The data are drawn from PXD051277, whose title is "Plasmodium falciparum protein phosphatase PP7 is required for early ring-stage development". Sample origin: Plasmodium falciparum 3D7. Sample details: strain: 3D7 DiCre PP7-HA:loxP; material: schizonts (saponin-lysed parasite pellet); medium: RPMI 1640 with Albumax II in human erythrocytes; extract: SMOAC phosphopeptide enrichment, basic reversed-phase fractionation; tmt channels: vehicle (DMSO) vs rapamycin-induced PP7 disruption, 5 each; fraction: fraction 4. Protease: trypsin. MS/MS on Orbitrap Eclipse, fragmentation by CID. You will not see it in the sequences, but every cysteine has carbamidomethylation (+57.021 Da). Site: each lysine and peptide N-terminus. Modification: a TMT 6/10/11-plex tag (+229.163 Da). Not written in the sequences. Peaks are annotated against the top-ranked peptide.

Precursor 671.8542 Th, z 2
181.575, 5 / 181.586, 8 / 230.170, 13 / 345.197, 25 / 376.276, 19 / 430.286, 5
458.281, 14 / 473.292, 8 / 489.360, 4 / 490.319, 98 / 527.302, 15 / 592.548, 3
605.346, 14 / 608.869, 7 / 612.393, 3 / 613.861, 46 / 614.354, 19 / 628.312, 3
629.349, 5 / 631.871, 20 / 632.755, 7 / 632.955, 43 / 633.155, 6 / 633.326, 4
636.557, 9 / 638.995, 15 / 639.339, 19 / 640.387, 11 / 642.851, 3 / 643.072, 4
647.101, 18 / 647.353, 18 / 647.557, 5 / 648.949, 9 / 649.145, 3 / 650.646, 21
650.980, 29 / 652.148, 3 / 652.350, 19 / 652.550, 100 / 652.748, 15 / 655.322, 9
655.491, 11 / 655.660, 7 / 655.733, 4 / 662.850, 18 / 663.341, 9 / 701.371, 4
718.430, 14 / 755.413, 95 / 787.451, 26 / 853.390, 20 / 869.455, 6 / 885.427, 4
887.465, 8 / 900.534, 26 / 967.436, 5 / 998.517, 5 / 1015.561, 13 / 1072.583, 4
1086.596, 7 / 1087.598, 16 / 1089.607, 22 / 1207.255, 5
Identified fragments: 230.170 (whole tag); 345.197 (b1+); 376.276 (y1+); 430.286 (a2+); 458.281 (b2+); 473.292 (y2-NH3+); 490.319 (y2+); 527.302 (b3-H3PO4+); 605.346 (y3+); 640.387 (b4-H3PO4+); 662.850 (parent-H2O++); 663.341 (parent-NH3++); 718.430 (y4+); 755.413 (b5-H3PO4+); 787.451 (y5-H3PO4+); 853.390 (b5+); 869.455 (b6-H3PO4+); 885.427 (y5+); 900.534 (y6-H3PO4+); 967.436 (b6+); 998.517 (y6+)
Shortlist:
* DIS[Phospho]IDNK 0.90
* DIS[Phospho]LDNK 0.10
The sequence fits with Ile and with Leu.
PTMs: phosphorylation on S3 | Formula: C49[13C]8H98N11[15N]2O21P | Monoisotopic mass: 1341.6947 Da | Precursor mass error: -0.6 ppm | Bonds covered: 6 of 6 | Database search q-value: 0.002 | Measured neutral mass: 1341.694 Da | Residues the ladder does not order: none